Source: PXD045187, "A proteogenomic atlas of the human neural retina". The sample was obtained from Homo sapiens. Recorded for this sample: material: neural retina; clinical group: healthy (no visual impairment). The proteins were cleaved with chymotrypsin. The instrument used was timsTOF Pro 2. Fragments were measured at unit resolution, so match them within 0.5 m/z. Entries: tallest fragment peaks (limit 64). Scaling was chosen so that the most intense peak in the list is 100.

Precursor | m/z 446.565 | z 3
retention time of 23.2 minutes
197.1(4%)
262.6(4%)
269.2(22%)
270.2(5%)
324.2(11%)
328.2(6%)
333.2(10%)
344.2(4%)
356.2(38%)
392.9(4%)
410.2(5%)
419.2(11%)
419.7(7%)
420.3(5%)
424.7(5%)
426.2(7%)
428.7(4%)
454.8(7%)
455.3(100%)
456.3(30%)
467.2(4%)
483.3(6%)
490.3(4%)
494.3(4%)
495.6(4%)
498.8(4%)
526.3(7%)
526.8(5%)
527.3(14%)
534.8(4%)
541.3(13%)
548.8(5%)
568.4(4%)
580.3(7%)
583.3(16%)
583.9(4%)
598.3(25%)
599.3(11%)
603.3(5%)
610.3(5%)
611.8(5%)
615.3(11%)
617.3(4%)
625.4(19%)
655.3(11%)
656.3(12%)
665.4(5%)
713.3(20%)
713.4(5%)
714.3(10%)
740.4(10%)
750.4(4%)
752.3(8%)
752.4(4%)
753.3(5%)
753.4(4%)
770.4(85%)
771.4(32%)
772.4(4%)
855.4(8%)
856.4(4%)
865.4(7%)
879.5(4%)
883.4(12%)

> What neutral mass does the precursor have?
Using (m/z − 1.00728) × 3, the mass is 1336.673 Da.

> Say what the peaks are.
269.2 y2 | 356.2 y3 | 455.3 y4 | 568.4 y5 | 625.4 y6 | 740.4 y7 | 534.8 y10++ | 583.3 y11++ | 611.8 y12++ | 426.2 b4 | 527.3 b5 | 598.3 b6 | 713.3 b7 | 770.4 b8 | 883.4 b9 | 580.3 b6-H2O | 752.3 b8-H2O | 865.4 b9-H2O | 456.3 y4 13C | 599.3 b6 13C | 771.4 b8 13C

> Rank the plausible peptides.
DGPRTADGIVSHL
Conf.: 99%

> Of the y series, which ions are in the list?
y2, y3, y4, y5, y6, y7, y10, y11 and y12.

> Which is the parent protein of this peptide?
Protein disulfide-isomerase A3 (PDIA3, P30101), residues 116 to 128.